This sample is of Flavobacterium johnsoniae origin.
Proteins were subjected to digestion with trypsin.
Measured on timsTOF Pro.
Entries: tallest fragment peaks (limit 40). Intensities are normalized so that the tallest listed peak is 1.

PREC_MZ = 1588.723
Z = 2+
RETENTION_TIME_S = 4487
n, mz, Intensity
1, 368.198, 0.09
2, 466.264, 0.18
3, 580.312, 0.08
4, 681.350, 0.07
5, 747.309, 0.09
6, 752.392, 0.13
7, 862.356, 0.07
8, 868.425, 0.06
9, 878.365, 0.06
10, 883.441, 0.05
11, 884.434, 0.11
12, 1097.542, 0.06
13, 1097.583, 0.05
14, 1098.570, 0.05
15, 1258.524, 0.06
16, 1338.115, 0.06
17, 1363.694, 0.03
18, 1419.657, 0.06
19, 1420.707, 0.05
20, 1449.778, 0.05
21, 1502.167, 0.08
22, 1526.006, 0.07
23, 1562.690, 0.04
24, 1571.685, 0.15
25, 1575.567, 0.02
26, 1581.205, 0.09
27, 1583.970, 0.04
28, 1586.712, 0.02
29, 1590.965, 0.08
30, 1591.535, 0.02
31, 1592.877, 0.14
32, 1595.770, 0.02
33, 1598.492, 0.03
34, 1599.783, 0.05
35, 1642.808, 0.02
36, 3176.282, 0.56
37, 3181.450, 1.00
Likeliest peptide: STVTDENGGYSFSNVEAGTYTIMATNVGYK
Conf.: 90%
Other candidates: n/a
Modifications: none | Molecular formula: C137H206N34O51S | Calculated monoisotopic mass: 3175.4292 Da | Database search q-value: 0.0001 | Source protein: Outer membrane receptor proteins, mostly Fe transport (SAMN05444388_101690, A0A1M5H4G5) | Organism: Flavobacterium johnsoniae | Observed mass: 3175.431 Da
Fragment annotation:
m/z 466.264: y4
m/z 580.312: y5
m/z 681.350: y6
m/z 752.392: y7
m/z 883.441: y8
m/z 1097.583: y10
m/z 747.309: b7
m/z 1258.524: b12